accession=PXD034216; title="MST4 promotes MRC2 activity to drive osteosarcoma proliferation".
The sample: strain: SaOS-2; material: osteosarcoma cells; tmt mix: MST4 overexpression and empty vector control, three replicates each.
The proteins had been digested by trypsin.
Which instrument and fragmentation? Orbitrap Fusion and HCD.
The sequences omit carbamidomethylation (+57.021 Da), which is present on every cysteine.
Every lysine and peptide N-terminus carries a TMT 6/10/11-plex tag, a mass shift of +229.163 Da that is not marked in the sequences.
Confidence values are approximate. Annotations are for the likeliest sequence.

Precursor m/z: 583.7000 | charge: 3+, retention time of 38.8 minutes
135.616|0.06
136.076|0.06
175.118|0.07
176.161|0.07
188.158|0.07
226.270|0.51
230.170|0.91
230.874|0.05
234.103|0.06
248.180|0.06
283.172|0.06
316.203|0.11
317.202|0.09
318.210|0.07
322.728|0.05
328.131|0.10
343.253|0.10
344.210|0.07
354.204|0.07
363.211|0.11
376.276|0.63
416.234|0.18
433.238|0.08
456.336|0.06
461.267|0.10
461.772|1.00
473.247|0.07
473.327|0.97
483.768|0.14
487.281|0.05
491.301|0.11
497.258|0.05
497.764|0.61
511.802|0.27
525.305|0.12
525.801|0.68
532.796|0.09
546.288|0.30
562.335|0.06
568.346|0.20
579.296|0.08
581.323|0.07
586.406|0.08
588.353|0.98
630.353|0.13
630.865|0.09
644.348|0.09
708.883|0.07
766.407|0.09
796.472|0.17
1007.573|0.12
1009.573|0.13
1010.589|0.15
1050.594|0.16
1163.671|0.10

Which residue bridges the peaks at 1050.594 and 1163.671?
Observed difference: 113.077. Matching residue: leucine or isoleucine (L/I). Residue mass: 113.084.

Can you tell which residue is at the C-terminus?
Lysine [K].

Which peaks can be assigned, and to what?
y1 +K 376.276, y2 +P 473.327, y3 +I 586.406, b2++ +KG 322.728, b4++ +YD 461.772, b5 +Q 1050.594, b5++ 525.801, b6 +I 1163.671, Imm-Y 136.076, intact tag 230.170

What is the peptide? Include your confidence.
1. KGYDQIIPK: 98%

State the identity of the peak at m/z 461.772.
The peak at m/z 461.772 is b4++: the first 4 residues (KGYD), charge 2+.

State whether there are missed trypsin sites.
Total missed: 1 (after K1).